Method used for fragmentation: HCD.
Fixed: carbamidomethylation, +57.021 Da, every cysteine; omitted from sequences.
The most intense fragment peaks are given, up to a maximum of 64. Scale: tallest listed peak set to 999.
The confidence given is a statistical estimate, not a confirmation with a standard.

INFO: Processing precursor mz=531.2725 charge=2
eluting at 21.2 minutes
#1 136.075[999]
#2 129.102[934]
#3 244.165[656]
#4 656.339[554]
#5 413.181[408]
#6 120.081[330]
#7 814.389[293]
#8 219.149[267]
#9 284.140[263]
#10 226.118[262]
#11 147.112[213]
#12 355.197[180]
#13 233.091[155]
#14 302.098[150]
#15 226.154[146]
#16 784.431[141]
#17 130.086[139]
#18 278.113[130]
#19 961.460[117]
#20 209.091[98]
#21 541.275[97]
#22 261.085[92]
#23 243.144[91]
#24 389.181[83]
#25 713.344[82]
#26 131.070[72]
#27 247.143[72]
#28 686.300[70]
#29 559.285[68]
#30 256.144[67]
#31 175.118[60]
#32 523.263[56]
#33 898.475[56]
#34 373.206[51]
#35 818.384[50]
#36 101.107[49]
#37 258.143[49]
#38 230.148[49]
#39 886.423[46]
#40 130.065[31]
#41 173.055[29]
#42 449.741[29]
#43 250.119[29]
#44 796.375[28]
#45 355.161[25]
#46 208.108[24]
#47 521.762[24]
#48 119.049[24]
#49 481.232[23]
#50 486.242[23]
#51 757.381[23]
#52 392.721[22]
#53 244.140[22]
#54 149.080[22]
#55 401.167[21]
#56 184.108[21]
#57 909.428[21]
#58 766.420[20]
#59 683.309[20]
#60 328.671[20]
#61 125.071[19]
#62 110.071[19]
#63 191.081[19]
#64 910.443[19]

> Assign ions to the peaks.
136.075 = Y immonium; 129.102 = y1-H2O; 244.165 = y2; 656.339 = y5; 413.181 = internal PWE; 284.140 = internal PW; 147.112 = y1; 355.197 = y3-H2O; 226.154 = y2-H2O; 784.431 = y6; 130.086 = y1-NH3; 278.113 = b2; 541.275 = y4-H2O; 261.085 = b2-NH3; 243.144 = internal NK; 389.181 = b3-NH3; 559.285 = y4; 256.144 = internal PW-CO; 898.475 = y7; 373.206 = y3; 818.384 = b6; 101.107 = K immonium; 449.741 = y7^2; 250.119 = a2; 392.721 = y6^2; 766.420 = y6-H2O; 328.671 = y5^2

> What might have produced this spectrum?
YNKPWEPK (99%)

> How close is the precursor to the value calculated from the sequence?
We calculate m/z 531.2744, so the error is -3.5 ppm.

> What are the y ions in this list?
y1, y2, y3, y4, y5, y6 and y7.

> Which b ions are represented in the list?
b2 and b6.

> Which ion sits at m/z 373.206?
You are looking at y3 at m/z 373.206, which corresponds to the last 3 residues (EPK), charge 1+.